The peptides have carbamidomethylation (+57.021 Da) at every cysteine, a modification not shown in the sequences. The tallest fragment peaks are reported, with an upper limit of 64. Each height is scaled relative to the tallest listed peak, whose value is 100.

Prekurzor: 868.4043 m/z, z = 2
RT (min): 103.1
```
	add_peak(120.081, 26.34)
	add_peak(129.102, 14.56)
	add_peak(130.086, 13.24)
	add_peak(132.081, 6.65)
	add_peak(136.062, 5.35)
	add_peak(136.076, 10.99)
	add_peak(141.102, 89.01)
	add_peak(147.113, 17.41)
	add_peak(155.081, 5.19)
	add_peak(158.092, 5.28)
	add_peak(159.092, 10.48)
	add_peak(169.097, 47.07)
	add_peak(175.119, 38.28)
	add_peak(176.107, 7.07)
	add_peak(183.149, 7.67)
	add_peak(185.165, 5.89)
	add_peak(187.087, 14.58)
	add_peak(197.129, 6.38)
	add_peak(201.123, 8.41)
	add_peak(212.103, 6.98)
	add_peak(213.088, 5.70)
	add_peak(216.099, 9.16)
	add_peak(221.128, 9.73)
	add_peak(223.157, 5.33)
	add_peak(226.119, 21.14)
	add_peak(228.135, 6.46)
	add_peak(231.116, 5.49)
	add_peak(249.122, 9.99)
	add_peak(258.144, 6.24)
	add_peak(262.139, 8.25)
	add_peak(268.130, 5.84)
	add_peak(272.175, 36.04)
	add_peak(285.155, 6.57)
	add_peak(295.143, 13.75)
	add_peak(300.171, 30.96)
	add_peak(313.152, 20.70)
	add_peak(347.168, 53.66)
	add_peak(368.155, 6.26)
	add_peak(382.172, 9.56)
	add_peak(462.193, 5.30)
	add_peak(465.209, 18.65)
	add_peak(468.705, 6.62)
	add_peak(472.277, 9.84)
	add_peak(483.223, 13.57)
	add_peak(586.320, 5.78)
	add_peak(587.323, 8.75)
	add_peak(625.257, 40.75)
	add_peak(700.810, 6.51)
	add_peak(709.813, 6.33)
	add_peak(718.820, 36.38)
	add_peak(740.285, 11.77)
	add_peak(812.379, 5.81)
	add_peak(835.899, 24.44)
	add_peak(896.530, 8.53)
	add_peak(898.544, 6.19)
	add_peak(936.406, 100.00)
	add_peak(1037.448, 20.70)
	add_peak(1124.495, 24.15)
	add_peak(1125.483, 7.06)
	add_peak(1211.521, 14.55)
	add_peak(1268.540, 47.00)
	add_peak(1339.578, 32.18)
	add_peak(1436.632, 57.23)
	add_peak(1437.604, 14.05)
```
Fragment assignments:
  136.076 imm(Y)
  141.102 int(PA-CO)
  158.092 y(1)-NH3
  159.092 imm(W)
  169.097 int(PA)
  175.119 y(1)
  197.129 int(PV)
  216.099 int(AGS)
  226.119 int(PAG)
  272.175 a(2)
  300.171 b(2)
  313.152 int(PAGS)
  347.168 y(3)
  462.193 y(4)
  468.705 y(8)++
  625.257 y(5)
  709.813 y(14)-H2O++
  718.820 y(14)++
  740.285 y(6)
  936.406 y(8)
  1037.448 y(9)
  1124.495 y(10)
  1211.521 y(11)
  1268.540 y(12)
  1339.578 y(13)
  1436.632 y(14)
Putative peptide: LWPAGSSTPVDYDGDR
Confidence: 0.99
Modifications: none | Calculated mass: 1734.7849 Da | Error: +5.3 ppm | Bond coverage: 12 of 15 | Protein match: Protein disulfide-isomerase 1 (pdi-1, Q17967) | Location: 441-456 | Protein's organism: Caenorhabditis elegans | Residues the ladder does not order: L1-W2, P9-V10, G14-D15

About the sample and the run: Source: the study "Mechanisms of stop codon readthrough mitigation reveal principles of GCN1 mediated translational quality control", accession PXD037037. Organisms in this study: Caenorhabditis elegans and Homo sapiens. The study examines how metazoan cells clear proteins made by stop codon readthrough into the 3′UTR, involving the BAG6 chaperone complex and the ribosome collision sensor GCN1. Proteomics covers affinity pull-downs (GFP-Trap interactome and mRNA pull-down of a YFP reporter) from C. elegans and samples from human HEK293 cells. Enzymatic digestion was performed using trypsin. Setup: Q Exactive HF, HCD.